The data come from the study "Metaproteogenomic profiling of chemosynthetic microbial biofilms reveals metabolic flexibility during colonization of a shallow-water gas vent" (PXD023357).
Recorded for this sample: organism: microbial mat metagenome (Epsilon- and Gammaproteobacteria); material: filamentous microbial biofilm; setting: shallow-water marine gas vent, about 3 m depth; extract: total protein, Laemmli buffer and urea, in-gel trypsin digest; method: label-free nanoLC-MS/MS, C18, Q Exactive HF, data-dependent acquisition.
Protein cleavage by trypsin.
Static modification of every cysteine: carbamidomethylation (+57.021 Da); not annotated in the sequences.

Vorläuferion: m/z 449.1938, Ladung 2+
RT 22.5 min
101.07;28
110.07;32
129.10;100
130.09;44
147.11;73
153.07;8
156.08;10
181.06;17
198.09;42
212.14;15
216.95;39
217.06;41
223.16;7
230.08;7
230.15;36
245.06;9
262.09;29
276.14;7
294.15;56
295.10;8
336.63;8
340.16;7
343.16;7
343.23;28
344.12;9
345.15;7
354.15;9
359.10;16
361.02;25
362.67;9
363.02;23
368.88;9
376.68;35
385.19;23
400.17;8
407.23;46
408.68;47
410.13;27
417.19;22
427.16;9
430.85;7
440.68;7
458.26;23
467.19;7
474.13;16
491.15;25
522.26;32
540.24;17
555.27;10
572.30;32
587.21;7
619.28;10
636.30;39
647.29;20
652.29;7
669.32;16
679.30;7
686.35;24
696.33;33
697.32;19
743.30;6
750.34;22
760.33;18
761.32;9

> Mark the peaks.
147.11 y1 +K, 294.15 y2 +M(+15.99), 407.23 y3 +L, 522.26 y4 +D, 636.30 y5 +N, 750.34 y6 +N, 262.09 b2 +M(+15.99)N, 491.15 b4 +ND, 129.10 y1-H2O, 130.09 y1-NH3, 230.15 y2-CH4SO, 276.14 y2-H2O, 343.23 y3-CH4SO, 458.26 y4-CH4SO, 572.30 y5-CH4SO, 619.28 y5-NH3, 686.35 y6-CH4SO, 198.09 b2-CH4SO, 245.06 b2-NH3, 359.10 b3-NH3, 427.16 b4-CH4SO, 474.13 b4-NH3, 540.24 b5-CH4SO, 587.21 b5-NH3, 417.19 p-CH4SO^2, 440.68 p-NH3^2, 343.16 internal NDL, 344.12 internal NND

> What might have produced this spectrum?
M(+15.99)NNDLM(+15.99)K
Confidence: 99%

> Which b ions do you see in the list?
b2 and b4.

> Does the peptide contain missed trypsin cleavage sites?
Zero.